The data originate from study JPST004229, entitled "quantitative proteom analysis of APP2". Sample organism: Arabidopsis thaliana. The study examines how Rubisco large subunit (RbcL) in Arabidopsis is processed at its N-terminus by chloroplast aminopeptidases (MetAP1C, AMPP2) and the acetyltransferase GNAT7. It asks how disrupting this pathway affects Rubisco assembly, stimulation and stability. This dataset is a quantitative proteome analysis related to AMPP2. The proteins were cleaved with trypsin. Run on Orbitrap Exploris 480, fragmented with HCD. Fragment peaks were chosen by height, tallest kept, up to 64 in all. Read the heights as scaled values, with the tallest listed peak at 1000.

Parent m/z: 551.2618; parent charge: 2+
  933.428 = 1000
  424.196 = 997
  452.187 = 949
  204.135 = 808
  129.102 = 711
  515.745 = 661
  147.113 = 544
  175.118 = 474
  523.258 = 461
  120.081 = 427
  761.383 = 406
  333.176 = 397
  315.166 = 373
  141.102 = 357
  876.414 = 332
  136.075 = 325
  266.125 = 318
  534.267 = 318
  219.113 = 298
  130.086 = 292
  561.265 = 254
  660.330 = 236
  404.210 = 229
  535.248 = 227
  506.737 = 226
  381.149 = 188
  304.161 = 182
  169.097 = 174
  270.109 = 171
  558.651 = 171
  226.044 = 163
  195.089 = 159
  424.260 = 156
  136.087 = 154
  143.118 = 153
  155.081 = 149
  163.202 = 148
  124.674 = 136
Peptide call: APGDTVQEER (99%)
Calculated monoisotopic mass: 1100.5098 Da; Cleavages seen: 8 of 9
Peak labels: {"141.102": "a2", "169.097": "b2", "175.118": "y1", "270.109": "int(PGD)", "304.161": "y2", "506.737": "y9-H2O++", "515.745": "y9++", "523.258": "b6-H2O", "561.265": "y4", "660.330": "y5", "761.383": "y6", "876.414": "y7", "933.428": "y8"}